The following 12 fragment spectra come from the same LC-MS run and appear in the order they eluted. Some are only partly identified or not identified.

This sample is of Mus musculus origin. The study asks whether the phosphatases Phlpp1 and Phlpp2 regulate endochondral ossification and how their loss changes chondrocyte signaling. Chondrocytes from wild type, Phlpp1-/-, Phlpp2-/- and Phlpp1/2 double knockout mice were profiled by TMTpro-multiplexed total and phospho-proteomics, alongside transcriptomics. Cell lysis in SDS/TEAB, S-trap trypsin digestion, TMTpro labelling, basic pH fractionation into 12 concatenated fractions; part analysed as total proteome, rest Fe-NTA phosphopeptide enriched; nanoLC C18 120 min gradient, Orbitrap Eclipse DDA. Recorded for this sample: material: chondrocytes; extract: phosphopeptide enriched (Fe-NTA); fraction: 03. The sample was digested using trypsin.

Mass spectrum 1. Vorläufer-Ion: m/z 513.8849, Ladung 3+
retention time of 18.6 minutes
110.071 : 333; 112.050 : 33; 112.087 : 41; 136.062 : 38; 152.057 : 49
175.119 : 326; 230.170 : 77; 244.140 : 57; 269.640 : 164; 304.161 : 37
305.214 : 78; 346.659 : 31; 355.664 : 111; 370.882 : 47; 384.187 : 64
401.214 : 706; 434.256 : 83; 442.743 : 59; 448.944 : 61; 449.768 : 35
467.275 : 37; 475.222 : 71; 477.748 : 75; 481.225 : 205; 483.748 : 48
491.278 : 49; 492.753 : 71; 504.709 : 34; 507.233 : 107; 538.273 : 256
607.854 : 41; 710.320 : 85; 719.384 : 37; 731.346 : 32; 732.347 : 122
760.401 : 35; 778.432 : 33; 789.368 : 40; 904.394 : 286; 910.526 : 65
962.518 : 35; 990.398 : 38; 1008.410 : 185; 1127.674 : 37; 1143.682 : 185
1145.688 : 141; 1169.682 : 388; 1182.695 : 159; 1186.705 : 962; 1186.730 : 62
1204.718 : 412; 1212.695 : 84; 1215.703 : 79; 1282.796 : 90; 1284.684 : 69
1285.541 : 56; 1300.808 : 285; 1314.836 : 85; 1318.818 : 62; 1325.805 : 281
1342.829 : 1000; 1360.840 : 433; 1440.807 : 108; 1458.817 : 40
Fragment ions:
- 110.071: imm. H
- 112.087: imm. R-17
- 175.119: y1
- 269.640: y4(2+)
- 304.161: y2
- 305.214: intact tag
- 346.659: y6-18(2+)
- 355.664: y6(2+)
- 384.187: y3-17
- 401.214: y3
- 434.256: b1
- 481.225: precursor-98(3+)
- 491.278: b2
- 504.709: y10-98(2+)
- 538.273: y4
- 710.320: y6
- 732.347: b5-98
- 789.368: b6-98
- 904.394: b7-98
- 1008.410: y10-98
Peptide call: [TMTpro]-EGGS[Phospho]DGDHPER
Reliability: high, 99%
Close rivals: -
Backbone bonds with an ion: 7 of 10 | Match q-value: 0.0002 | Precursor neutral mass: 1538.633 Da

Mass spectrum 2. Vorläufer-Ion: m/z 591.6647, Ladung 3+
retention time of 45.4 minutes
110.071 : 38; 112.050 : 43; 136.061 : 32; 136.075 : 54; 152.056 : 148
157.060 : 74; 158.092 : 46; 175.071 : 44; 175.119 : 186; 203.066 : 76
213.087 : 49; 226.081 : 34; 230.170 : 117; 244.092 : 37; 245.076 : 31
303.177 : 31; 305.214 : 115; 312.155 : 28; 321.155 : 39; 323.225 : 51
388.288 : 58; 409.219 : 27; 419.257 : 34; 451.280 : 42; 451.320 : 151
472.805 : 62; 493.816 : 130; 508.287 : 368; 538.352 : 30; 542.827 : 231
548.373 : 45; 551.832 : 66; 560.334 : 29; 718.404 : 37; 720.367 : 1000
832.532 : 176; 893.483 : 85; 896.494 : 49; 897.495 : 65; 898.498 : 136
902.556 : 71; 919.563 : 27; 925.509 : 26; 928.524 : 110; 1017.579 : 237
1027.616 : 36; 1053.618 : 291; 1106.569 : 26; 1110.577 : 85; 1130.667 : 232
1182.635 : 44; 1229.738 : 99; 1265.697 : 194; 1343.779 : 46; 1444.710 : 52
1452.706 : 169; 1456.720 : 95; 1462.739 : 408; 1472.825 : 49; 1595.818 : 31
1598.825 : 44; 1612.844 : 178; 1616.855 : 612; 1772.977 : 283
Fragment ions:
- 136.075: imm. Y
- 158.092: y1-17
- 175.119: y1
- 305.214: intact tag
- 312.155: PDV internal
- 321.155: y2-17
- 409.219: y3
- 419.257: b1
- 508.287: y4
- 718.404: b8(2+)
- 720.367: y6
- 1053.618: b4
- 1265.697: b6
- 1772.977: precursor
Peptide call: [TMTpro]-NSK[TMTpro]DPDVAYR
Reliability: high, 99%
Close rivals: -
Backbone bonds with an ion: 6 of 9 | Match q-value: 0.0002 | Precursor neutral mass: 1771.972 Da

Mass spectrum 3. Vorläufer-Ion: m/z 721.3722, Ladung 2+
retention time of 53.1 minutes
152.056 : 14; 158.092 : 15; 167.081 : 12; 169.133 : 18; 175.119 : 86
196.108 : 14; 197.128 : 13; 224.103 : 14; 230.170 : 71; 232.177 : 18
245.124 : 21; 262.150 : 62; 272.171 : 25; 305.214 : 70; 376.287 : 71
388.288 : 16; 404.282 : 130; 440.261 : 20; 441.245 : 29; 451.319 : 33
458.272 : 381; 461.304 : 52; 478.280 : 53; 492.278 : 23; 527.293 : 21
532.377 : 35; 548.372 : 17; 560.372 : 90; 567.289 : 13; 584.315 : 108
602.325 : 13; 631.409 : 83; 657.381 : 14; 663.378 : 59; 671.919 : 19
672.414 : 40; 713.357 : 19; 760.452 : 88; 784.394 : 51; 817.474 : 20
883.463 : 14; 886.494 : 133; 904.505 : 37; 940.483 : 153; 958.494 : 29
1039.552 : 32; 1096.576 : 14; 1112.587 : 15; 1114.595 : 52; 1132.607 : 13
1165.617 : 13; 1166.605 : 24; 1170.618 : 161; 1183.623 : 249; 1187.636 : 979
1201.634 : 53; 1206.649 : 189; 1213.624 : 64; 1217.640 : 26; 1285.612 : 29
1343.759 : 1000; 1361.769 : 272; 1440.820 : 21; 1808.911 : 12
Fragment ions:
- 158.092: y1-17
- 175.119: y1
- 245.124: y2-17
- 262.150: y2
- 305.214: intact tag
- 376.287: a1
- 404.282: b1
- 440.261: y4-18
- 441.245: y4-17
- 458.272: y4
- 461.304: b2
- 527.293: y5-98
- 532.377: a3
- 560.372: b3
- 584.315: y6-98
- 631.409: b4
- 713.357: y7-98
- 760.452: b5
- 784.394: y8-98
- 817.474: b6
- 883.463: y9-98
- 886.494: b7-98
- 940.483: y10-98
Peptide call: [TMTpro]-VGVAEGS[Phospho]PVSR
Reliability: high, 99%
Close rivals: -
Backbone bonds with an ion: 9 of 10 | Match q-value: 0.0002 | Precursor neutral mass: 1440.730 Da

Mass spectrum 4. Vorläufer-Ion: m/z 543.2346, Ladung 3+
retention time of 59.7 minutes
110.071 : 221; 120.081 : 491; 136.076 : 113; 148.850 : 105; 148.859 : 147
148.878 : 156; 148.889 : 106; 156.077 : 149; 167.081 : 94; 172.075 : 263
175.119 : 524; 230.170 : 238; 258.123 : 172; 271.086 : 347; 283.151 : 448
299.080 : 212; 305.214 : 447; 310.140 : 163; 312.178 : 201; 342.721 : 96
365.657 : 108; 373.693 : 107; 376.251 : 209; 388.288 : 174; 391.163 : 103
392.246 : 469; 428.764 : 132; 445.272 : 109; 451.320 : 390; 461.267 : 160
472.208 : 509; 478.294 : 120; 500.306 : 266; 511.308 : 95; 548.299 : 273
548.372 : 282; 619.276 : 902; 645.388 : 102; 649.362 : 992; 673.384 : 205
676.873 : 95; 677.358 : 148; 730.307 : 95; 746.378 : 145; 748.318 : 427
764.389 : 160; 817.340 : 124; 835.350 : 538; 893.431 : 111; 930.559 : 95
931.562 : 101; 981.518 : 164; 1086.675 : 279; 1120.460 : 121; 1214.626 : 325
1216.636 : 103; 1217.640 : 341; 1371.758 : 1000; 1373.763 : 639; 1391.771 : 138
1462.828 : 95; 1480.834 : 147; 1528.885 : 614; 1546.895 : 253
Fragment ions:
- 110.071: imm. H
- 120.081: imm. F
- 175.119: y1
- 305.214: intact tag
- 310.140: y4(2+)
- 312.178: y2
- 365.657: y5-18(2+)
- 392.246: b1
- 461.267: b2-98
- 472.208: y3
- 548.299: b3-98
- 619.276: y4
- 730.307: y5-18
- 748.318: y5
- 817.340: y6-18
- 835.350: y6
Peptide call: [TMTpro]-SS[Phospho]SFSEFC[Carbamidomethyl]HR
Reliability: medium, 70%
Close rivals: [TMTpro]-SSS[Phospho]FSEFC[Carbamidomethyl]HR (very low, 25%)
Precursor neutral mass: 1626.682 Da

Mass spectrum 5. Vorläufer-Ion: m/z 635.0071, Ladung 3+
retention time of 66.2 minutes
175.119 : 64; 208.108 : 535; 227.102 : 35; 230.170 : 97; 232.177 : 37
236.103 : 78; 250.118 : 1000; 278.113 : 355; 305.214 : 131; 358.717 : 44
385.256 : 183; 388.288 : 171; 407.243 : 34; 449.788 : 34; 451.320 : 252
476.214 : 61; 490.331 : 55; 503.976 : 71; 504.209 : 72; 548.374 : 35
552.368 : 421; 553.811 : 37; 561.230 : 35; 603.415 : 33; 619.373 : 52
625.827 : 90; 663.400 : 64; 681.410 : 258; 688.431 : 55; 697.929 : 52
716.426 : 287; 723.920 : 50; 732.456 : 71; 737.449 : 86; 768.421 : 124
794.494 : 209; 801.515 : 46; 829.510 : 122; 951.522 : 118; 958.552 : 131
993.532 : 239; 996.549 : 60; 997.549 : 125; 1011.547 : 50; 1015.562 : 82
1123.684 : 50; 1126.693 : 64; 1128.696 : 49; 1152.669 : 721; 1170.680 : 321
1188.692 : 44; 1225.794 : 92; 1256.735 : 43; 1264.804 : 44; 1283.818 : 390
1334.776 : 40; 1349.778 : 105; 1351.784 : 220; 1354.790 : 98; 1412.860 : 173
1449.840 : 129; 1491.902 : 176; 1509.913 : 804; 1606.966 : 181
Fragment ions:
- 305.214: intact tag
- 451.320: y1
- 503.976: y8(3+)
- 552.368: y2
- 603.415: GK[TMTpro]L internal
- 619.373: EGK[TMTpro] internal
- 663.400: y3-18
- 681.410: y3
- 697.929: y7-18(2+)
- 716.426: PEGK[TMTpro] internal
- 732.456: EGK[TMTpro]L internal
- 794.494: y4
- 829.510: PEGK[TMTpro]L internal
- 958.552: PEGK[TMTpro]LE internal
- 1011.547: b7-98
- 1283.818: y6
- 1412.860: y7
- 1491.902: y8-18
- 1509.913: y8
- 1606.966: y9
Peptide call: [Acetyl]-SS[Phospho]PPEGK[TMTpro]LETK[TMTpro]
Reliability: fairly high, 85%
Close rivals: [Acetyl]-S[Phospho]SPPEGK[TMTpro]LETK[TMTpro] (very low, 15%)
Backbone bonds with an ion: 8 of 10 | Precursor neutral mass: 1901.999 Da

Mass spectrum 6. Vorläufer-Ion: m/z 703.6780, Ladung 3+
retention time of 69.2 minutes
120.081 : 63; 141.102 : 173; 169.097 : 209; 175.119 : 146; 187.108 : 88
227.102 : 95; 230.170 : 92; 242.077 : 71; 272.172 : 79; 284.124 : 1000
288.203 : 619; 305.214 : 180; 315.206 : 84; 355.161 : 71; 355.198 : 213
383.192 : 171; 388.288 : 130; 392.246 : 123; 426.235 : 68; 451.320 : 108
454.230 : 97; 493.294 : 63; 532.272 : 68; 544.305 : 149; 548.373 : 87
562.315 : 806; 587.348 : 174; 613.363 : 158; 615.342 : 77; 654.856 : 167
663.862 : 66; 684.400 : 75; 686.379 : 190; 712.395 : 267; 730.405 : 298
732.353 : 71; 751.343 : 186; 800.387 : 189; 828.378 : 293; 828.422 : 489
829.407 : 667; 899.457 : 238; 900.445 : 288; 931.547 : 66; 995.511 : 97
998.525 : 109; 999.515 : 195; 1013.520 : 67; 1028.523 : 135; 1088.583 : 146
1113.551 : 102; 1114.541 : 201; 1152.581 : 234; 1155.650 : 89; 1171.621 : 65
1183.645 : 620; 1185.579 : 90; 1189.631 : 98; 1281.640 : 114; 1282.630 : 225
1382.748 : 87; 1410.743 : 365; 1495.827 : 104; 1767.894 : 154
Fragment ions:
- 175.119: y1
- 284.124: PAD internal
- 288.203: y2
- 305.214: intact tag
- 355.161: APAD internal
- 383.192: PADV internal
- 392.246: b1
- 454.230: PADVA internal
- 493.294: b2
- 532.272: y4
- 562.315: b3-98
- 730.405: b5-98
- 800.387: a5
- 828.378: b5
- 828.422: y7
- 899.457: y8
- 998.525: y9
- 1013.520: b8-98
- 1113.551: y10
- 1281.640: y12
Peptide call: [TMTpro]-STS[Phospho]PAPADVAPAQEDLR
Reliability: high, 98%
Close rivals: -
Backbone bonds with an ion: 10 of 16 | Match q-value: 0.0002 | Precursor neutral mass: 2108.012 Da

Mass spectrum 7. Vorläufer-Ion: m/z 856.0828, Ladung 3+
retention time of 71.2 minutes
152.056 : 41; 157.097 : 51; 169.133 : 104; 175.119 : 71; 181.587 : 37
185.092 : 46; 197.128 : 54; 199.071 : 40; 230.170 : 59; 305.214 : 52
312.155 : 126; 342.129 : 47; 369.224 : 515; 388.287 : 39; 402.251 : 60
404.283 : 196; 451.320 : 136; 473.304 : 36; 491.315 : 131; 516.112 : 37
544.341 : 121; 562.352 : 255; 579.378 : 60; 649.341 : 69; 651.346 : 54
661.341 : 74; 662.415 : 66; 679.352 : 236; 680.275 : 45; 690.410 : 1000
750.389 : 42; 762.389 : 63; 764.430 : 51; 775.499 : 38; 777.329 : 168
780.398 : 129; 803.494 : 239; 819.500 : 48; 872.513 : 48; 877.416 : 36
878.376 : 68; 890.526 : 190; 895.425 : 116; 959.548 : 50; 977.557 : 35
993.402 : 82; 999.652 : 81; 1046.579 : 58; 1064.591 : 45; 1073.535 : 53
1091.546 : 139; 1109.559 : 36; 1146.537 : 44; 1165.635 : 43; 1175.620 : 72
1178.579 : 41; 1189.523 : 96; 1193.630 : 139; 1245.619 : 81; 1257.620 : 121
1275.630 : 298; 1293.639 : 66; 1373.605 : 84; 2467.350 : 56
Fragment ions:
- 157.097: PS-28 internal
- 169.133: PV-28 internal
- 175.119: y1
- 185.092: PS internal
- 197.128: PV internal
- 305.214: intact tag
- 312.155: PVD internal
- 369.224: y3
- 404.283: b1
- 473.304: b2-18
- 491.315: b2
- 544.341: b3-18
- 562.352: b3
- 662.415: a4
- 679.352: y7-98
- 680.275: y6
- 690.410: b4
- 775.499: a5
- 777.329: y7
- 780.398: y8-98
- 803.494: b5
- 872.513: b6-18
- 878.376: y8
- 890.526: b6
- 895.425: y9-98
- 959.548: b7-18
- 977.557: b7
- 993.402: y9
- 1046.579: b8-18
- 1064.591: b8
- 1091.546: y11-98
- 1165.635: a9
- 1175.620: b9-18
- 1178.579: y12-98
- 1189.523: y11
- 1193.630: b9
- 1275.630: y13-98
- 1373.605: y13
Peptide call: [TMTpro]-VSAQISSSEPSPVDTPGSS[Phospho]PPR
Reliability: fairly high, 95%
Close rivals: [TMTpro]-VSAQISSSEPSPVDTPGS[Phospho]SPPR (very low, 5%)
Backbone bonds with an ion: 16 of 21 | Precursor neutral mass: 2565.227 Da

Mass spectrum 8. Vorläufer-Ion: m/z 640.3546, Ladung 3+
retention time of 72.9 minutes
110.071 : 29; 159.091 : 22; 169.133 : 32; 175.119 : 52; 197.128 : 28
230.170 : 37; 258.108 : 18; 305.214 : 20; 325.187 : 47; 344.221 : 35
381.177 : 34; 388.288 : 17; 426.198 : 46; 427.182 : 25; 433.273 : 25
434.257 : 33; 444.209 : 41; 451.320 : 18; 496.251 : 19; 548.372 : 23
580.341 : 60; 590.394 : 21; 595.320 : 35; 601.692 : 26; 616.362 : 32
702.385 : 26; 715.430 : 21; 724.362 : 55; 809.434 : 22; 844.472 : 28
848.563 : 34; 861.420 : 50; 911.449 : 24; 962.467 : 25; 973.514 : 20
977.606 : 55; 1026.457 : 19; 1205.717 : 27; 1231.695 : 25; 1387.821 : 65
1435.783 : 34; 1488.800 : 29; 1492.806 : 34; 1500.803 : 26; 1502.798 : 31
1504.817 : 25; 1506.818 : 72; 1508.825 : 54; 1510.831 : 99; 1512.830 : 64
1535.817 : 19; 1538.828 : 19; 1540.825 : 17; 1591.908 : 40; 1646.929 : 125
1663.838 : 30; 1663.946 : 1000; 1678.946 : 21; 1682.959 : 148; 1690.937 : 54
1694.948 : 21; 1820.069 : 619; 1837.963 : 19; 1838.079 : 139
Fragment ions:
- 175.119: y1
- 305.214: intact tag
- 434.257: b1
- 590.394: y2-17
- 616.362: b3-98
- 715.430: b4-98
- 844.472: b5-98
- 848.563: y4
- 973.514: b6-98
- 977.606: y5
- 1205.717: y7
- 1387.821: y9-98
Peptide call: [TMTpro]-ELS[Phospho]VEEQIK[TMTpro]R
Reliability: fairly high, 90%
Close rivals: -
Backbone bonds with an ion: 5 of 9 | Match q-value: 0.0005 | Precursor neutral mass: 1918.042 Da

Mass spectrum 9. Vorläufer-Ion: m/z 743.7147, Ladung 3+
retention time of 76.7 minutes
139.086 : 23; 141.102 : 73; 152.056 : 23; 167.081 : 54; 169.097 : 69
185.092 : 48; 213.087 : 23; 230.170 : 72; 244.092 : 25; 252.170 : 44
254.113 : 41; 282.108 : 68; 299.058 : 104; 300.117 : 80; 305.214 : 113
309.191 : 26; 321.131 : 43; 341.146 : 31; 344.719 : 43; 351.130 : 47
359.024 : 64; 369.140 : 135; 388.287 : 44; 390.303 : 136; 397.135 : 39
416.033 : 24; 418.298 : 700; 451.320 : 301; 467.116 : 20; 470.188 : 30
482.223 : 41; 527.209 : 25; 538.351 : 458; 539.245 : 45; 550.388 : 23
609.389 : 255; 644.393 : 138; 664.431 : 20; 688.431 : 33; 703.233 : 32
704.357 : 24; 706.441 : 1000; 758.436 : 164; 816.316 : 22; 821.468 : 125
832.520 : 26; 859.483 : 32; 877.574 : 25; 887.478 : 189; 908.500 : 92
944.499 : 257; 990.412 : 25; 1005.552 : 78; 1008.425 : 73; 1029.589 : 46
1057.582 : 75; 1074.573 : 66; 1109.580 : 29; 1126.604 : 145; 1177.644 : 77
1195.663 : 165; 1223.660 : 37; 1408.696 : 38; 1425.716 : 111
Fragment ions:
- 141.102: PA-28 internal
- 167.081: PS-18 internal
- 169.097: PA internal
- 185.092: PS internal
- 213.087: DP internal
- 244.092: EN internal
- 282.108: PSD-18 internal
- 300.117: PSD internal
- 305.214: intact tag
- 341.146: PEN internal
- 344.719: y4-18(2+)
- 390.303: a1
- 418.298: b1
- 451.320: y1
- 467.116: S[Phospho]PSD internal
- 470.188: PENE internal
- 527.209: PENEG internal
- 538.351: y2
- 609.389: y3
- 644.393: b3
- 688.431: y4-18
- 706.441: y4
- 758.436: b4
- 821.468: y5
- 859.483: a5
- 887.478: b5
- 908.500: y6
- 944.499: b6
- 1005.552: y7
- 1029.589: a7
- 1057.582: b7
- 1074.573: y8-98
- 1126.604: b8-98
- 1223.660: b9-98
- 1425.716: b11-98
Peptide call: [TMTpro]-LPENEGIS[Phospho]PSDPASK[TMTpro]
Reliability: high, 99%
Close rivals: -
Backbone bonds with an ion: 13 of 14 | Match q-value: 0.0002 | Precursor neutral mass: 2228.122 Da

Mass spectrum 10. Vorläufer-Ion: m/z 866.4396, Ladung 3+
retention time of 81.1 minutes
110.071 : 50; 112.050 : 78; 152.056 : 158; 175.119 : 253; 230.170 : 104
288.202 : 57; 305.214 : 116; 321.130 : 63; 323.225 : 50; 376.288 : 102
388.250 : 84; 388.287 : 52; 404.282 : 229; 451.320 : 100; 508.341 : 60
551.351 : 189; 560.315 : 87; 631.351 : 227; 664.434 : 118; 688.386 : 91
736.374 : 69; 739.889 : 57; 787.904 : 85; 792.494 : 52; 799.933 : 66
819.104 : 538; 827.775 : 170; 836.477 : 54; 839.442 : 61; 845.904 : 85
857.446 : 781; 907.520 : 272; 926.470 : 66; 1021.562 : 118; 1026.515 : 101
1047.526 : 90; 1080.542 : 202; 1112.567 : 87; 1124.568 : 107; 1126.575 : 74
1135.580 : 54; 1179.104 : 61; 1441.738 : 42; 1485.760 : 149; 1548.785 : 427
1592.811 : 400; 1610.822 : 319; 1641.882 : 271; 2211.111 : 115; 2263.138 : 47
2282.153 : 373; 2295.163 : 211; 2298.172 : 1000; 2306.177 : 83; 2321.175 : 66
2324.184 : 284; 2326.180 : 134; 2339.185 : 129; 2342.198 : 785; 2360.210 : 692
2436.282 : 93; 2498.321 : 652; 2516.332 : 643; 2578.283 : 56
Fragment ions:
- 175.119: y1
- 288.202: y2
- 305.214: intact tag
- 376.288: a1
- 404.282: b1
- 551.351: b2
- 560.315: y5
- 631.351: y6
- 664.434: b3
- 688.386: b9(2+)
- 739.889: y14-98(2+)
- 792.494: b4
- 839.442: y8-18
- 845.904: y15(2+)
- 857.446: y8
- 907.520: b5
- 926.470: y9-98
- 1021.562: b6
- 1124.568: y11-98
- 1592.811: y15-98
Peptide call: [TMTpro]-VFLQDNPTRPTS[Phospho]PEAGNTLR
Reliability: high, 98%
Close rivals: -
Backbone bonds with an ion: 12 of 19 | Precursor neutral mass: 2596.297 Da

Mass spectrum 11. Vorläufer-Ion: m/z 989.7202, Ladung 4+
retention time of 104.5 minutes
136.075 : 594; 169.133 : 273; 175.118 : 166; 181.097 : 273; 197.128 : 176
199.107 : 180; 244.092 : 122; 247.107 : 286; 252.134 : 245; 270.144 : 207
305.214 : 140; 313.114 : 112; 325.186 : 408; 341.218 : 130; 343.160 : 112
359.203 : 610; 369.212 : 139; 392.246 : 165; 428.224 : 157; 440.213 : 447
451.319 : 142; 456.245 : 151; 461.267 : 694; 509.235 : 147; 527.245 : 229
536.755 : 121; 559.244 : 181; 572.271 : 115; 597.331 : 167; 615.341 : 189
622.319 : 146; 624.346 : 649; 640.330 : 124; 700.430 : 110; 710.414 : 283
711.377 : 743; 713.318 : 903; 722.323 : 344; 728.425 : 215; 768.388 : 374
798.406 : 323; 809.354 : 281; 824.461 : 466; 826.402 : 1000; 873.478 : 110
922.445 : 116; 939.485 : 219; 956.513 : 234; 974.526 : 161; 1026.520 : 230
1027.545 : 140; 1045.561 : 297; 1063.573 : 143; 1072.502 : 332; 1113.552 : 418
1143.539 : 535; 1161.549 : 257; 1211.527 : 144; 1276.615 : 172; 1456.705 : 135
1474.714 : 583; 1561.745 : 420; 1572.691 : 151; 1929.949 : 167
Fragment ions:
- 136.075: imm. Y
- 169.133: PV-28 internal
- 175.118: y1
- 181.097: PT-18 internal
- 197.128: PV internal
- 199.107: PT internal
- 244.092: QD internal
- 252.134: TAP-18 internal
- 270.144: TAP internal
- 305.214: intact tag
- 325.186: PVQ internal
- 343.160: VQD internal
- 359.203: y3
- 369.212: TAPV internal
- 392.246: b1
- 428.224: y4-98
- 440.213: PVQD internal
- 456.245: PTAVS internal
- 461.267: b2-98
- 527.245: PVQDS internal
- 559.244: b2
- 615.341: b4-98
- 624.346: y6-98
- 640.330: PVQDSL internal
- 711.377: y7-98
- 713.318: b4
- 722.323: y6
- 728.425: b5-98
- 798.406: a5
- 809.354: y7
- 824.461: y8-98
- 826.402: b5
- 922.445: y8
- 939.485: y9-98
- 1026.520: y10-98
- 1063.573: b8-98
- 1072.502: b7-18
- 1113.552: y11-98
- 1143.539: b8-18
- 1161.549: b8
- 1211.527: y11
- 1276.615: y12-98
- 1474.714: y14-98
- 1561.745: y15-98
- 1572.691: y14
- 1929.949: y19-98
Peptide call: [TMTpro]-SS[Phospho]PGLYTAPVQDSLQPTAVSPTYSSDISPVS[Phospho]PSR
Reliability: high, 98%
Close rivals: -
Backbone bonds with an ion: 12 of 33 | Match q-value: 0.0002 | Precursor neutral mass: 3954.852 Da

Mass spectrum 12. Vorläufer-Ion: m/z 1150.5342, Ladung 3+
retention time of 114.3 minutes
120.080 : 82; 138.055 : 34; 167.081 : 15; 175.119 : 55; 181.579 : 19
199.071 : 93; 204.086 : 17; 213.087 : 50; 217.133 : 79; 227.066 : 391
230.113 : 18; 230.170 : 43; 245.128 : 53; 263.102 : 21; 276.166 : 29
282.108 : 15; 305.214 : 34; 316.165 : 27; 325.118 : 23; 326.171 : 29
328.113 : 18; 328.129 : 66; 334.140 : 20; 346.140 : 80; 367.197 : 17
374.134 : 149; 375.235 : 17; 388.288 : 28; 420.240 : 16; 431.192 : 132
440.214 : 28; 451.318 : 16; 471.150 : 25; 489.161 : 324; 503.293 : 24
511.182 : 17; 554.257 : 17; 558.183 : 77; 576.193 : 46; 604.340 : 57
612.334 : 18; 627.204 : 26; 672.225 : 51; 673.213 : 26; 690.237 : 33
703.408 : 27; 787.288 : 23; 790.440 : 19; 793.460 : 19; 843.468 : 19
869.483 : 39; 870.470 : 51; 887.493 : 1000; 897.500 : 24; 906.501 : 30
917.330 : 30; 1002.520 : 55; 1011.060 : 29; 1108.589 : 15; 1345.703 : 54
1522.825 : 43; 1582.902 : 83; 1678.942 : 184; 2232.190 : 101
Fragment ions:
- 120.080: imm. F
- 175.119: y1
- 213.087: DP internal
- 217.133: PF-28 internal
- 227.066: b2-98
- 230.113: TQ internal
- 245.128: PF internal
- 263.102: DF internal
- 276.166: y2
- 305.214: intact tag
- 316.165: PFA internal
- 326.171: PDL internal
- 328.113: DPD internal
- 334.140: FAD internal
- 374.134: b3-98
- 375.235: y3
- 431.192: PFAD internal
- 440.214: PDLN internal
- 489.161: b4-98
- 503.293: y4
- 554.257: PDLNN internal
- 576.193: b5-98
- 604.340: y5
- 612.334: PSVTQV internal
- 690.237: b6-98
- 703.408: y6
- 787.288: b7-98
- 790.440: y7
- 869.483: y8-18
- 870.470: y8-17
- 887.493: y8
- 1002.520: y9
- 1678.942: y12
- 2232.190: y17
Peptide call: [Acetyl]-S[Phospho]DFDSNPFADPDLNNPFK[TMTpro]DPSVTQVTR
Reliability: high, 99%
Close rivals: -
Backbone bonds with an ion: 11 of 26 | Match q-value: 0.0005 | Precursor neutral mass: 3448.581 Da